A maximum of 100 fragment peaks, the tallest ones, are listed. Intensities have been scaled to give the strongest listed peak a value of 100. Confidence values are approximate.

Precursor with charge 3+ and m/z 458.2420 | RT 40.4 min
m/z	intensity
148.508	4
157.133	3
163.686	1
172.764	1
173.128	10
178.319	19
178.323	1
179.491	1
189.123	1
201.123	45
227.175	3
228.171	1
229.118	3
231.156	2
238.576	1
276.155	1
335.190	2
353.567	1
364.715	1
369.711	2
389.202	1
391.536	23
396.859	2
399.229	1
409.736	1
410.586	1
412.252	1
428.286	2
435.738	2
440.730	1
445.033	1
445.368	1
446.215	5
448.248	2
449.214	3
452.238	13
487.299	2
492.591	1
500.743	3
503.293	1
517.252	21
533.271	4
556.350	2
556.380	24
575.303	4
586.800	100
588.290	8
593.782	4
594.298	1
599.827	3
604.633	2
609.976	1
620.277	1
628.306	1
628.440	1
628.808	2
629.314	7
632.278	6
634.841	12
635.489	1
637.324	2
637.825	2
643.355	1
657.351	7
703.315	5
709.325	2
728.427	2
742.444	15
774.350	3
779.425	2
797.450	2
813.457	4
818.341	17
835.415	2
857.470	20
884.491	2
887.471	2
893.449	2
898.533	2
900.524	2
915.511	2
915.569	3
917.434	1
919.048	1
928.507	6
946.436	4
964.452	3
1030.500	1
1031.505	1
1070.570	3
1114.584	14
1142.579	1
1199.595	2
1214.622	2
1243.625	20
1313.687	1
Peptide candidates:
  VTPIKDADAWEK, probability 0.99
PTMs: none | Elemental formula: C62H97N15O20 | Calculated monoisotopic mass: 1371.7034 Da | Bond coverage: 10 of 11 | Precursor neutral mass: 1371.704 Da | Residues whose order the peaks leave open: P3-I4
Fragment assignments:
173.128  a2
201.123  b2
276.155  y2
391.536  y10^3
428.286  c4
446.215  z3
452.238  p-H2O^3
517.252  z4
533.271  y4
556.380  c5
586.800  y10^2
628.808  y11-NH3^2
629.314  z11^2
632.278  z5
637.324  y11^2
637.825  y11^2+i
703.315  z6
742.444  c7
818.341  z7
857.470  c8
928.507  c9
946.436  z8
1114.584  c10
1243.625  c11

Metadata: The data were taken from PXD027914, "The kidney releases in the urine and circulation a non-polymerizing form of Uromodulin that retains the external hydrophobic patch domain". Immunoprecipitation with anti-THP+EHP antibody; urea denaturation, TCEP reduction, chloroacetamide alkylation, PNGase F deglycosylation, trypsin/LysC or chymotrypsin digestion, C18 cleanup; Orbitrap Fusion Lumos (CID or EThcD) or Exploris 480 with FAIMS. The sample: organism: Homo sapiens; method: Orbitrap Fusion Lumos, trypsin digest, EThcD. Digested with trypsin. The experiment used EThcD for fragmentation.